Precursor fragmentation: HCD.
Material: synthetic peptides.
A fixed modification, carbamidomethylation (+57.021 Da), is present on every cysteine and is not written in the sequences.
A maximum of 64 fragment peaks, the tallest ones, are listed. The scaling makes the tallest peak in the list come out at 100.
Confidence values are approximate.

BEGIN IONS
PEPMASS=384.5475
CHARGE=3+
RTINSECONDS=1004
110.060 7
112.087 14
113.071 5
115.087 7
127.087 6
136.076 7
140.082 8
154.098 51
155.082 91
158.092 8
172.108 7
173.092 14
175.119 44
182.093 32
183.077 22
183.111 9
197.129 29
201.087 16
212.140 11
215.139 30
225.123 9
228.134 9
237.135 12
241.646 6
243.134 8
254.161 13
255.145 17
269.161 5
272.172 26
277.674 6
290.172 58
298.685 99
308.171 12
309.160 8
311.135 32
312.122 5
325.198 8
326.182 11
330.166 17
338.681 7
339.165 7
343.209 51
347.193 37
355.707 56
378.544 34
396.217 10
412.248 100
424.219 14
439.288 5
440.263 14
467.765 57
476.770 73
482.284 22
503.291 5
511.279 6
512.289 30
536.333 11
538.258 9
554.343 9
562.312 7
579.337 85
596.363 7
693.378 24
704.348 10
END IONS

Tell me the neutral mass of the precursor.
By the relation M = (m/z − 1.00728) × 3, M is 1150.621 Da.

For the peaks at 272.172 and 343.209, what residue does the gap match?
Between the peaks lies a gap of 71.037, matching alanine (A), for which the residue mass is 71.037.

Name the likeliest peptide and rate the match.
1. QAELNPRAPR (0.99)

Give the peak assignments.
175.119 (y1), 272.172 (y2), 343.209 (y3), 172.108 (y3++), 596.363 (y5), 298.685 (y5++), 355.707 (y6++), 412.248 (y7++), 476.770 (y8++), 512.289 (y9++), 158.092 (y1-NH3), 254.161 (y2-H2O), 255.145 (y2-NH3), 325.198 (y3-H2O), 326.182 (y3-NH3), 482.284 (y4-NH3), 241.646 (y4-NH3++), 579.337 (y5-NH3), 290.172 (y5-NH3++), 693.378 (y6-NH3), 347.193 (y6-NH3++), 467.765 (y8-H2O++), 182.093 (b2-H2O), 183.077 (b2-NH3), 311.135 (b3-H2O), 312.122 (b3-NH3), 424.219 (b4-H2O), 538.258 (b5-H2O), 378.544 (prec-H2O+++), 173.092 (internal AE-CO), 201.087 (internal AE), 215.139 (internal EL-CO), 225.123 (internal EL-H2O), 228.134 (internal LN), 243.134 (internal EL), 112.087 (Imm-R-NH3)

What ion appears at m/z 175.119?
Ion y1 is the peak at m/z 175.119: the last residue (R), charge 1+.

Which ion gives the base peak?
m/z 412.248 is identified as y7++, representing the last 7 residues (LNPRAPR), charge 2+.